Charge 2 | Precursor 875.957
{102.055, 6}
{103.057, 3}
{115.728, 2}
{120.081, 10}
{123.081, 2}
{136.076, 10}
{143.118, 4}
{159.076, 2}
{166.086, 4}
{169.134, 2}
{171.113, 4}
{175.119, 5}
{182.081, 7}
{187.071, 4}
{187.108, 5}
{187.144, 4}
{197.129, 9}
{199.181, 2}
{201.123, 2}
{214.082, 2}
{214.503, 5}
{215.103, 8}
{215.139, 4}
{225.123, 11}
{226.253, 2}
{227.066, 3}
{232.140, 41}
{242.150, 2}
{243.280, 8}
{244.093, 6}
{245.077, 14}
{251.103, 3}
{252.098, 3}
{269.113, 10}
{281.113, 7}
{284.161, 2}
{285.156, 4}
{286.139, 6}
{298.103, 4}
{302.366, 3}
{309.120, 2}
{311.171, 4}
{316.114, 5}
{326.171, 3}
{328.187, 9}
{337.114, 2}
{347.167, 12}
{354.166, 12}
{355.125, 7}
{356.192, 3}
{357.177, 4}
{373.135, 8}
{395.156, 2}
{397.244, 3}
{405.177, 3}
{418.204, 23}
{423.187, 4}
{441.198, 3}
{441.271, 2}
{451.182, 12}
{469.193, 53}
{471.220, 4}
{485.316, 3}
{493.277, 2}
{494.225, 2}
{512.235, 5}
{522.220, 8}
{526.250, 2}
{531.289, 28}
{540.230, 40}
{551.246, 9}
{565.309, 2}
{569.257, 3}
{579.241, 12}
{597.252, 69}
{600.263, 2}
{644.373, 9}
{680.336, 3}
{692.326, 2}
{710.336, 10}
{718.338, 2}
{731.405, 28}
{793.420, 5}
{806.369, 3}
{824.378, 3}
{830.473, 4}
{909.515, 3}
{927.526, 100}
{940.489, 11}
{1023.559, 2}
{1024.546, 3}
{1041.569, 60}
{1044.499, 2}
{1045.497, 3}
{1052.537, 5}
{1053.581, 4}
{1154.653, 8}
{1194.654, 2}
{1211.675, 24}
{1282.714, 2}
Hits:
1. [-17.0265]-QLEDAGLNPVSIIADGR	99%
Modifications: cyclisation to pyroglutamate on the N-terminus
Monoisotopic mass: 1749.8897 Da
Matched intensity: 78%
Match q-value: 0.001
Measured neutral mass: 1749.899 Da
Order not shown by the fragments: Q1-L2
Labelled peaks: 927.526 -> y9; 597.252 -> b6; 1041.569 -> y10; 469.193 -> b4; 232.140 -> y2; 540.230 -> b5; 531.289 -> y5; 731.405 -> y7; 1211.675 -> y12; 418.204 -> y4; 245.077 -> internal-ED; 579.241 -> b6-H2O; 354.166 -> b3; 451.182 -> b4-H2O; 347.167 -> y3; 225.123 -> b2; 710.336 -> b7; 197.129 -> a2; 644.373 -> y6; 373.135 -> internal-EDAG; 522.220 -> b5-H2O; 1154.653 -> y11; 244.093 -> internal-DAG; 102.055 -> immonium E; 316.114 -> internal-EDA; 175.119 -> y1; 512.235 -> a5; 187.108 -> internal-VS; 311.171 -> internal-NPV; 298.103 -> internal-EDA-H2O; 357.177 -> internal-DAGL; 830.473 -> y8; 171.113 -> internal-GL; 285.156 -> internal-GLN; 143.118 -> internal-GL-CO; 187.071 -> internal-DA; 441.198 -> a4; 569.257 -> a6; 1024.546 -> y10-NH3; 356.192 -> internal-AGLN; 326.171 -> a3; 227.066 -> internal-ED-H2O; 397.244 -> internal-PVSI; 824.378 -> b8; 909.515 -> y9-H2O; 806.369 -> b8-H2O; 1282.714 -> y13; 1194.654 -> y12-NH3; 284.161 -> internal-PVS; 242.150 -> internal-AGL; 1023.559 -> y10-H2O; 692.326 -> b7-H2O; 159.076 -> internal-DA-CO; 201.123 -> internal-SI

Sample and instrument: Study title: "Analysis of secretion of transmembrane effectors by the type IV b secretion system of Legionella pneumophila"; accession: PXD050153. Taxonomy: Legionella pneumophila. The study asks how transmembrane-domain effectors of Legionella pneumophila are secreted by the type IVb (Dot/Icm) secretion system. Bacterial crude membranes were separated on a sucrose density gradient into 12 fractions, and fractions were analysed by in-gel digestion and LC-MS/MS to profile effector localisation. Some inner membrane samples were urea-extracted before analysis. Cleavage enzyme: trypsin. Instrument: Q Exactive (fragmentation by HCD).